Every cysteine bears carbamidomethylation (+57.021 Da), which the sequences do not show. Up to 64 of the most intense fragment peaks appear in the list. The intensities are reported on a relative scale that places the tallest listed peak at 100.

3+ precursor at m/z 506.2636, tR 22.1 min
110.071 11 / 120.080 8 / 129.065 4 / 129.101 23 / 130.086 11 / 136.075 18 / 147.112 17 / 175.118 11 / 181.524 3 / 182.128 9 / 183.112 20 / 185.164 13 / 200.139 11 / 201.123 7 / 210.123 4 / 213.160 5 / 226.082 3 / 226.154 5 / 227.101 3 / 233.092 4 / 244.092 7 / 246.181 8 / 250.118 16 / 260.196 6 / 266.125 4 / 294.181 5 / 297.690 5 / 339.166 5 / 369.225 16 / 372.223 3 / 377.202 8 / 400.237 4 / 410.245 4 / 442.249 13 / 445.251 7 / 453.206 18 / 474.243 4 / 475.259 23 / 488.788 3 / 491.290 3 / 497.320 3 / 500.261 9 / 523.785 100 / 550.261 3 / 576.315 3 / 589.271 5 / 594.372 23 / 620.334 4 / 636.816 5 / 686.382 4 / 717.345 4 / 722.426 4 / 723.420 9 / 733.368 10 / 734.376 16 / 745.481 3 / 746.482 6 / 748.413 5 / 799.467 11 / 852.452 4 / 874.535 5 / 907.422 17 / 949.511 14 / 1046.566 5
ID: QVQDPPEEPKPPR (99%)
Modifications: none; Protein: rRNA methyltransferase YlbH (KIW84_011972, A0A9D5BGG0); Protein positions: 174-186; Residues whose order the peaks leave open: Q1-D4
Matched peaks:
175.118: y1
369.225: y3
497.320: y4
594.372: y5
297.690: y5(2+)
723.420: y6
852.452: y7
949.511: y8
475.259: y8(2+)
1046.566: y9
523.785: y9(2+)
636.816: y11-NH3(2+)
210.123: b2-H2O
339.166: b3-NH3
453.206: b4-H2O
550.261: b5-H2O
200.139: a2
500.261: precursor-H2O(3+)
226.154: int PK
227.101: int PE
244.092: int QD

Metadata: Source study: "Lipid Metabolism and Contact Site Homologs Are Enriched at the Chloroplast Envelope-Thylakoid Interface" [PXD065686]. The sample originates from Lathyrus oleraceus. Conditions of this sample: material: chloroplast membrane fraction; extract: sucrose gradient membrane fraction, in-gel tryptic digest. Proteolysis: trypsin. Instrument | Orbitrap Eclipse.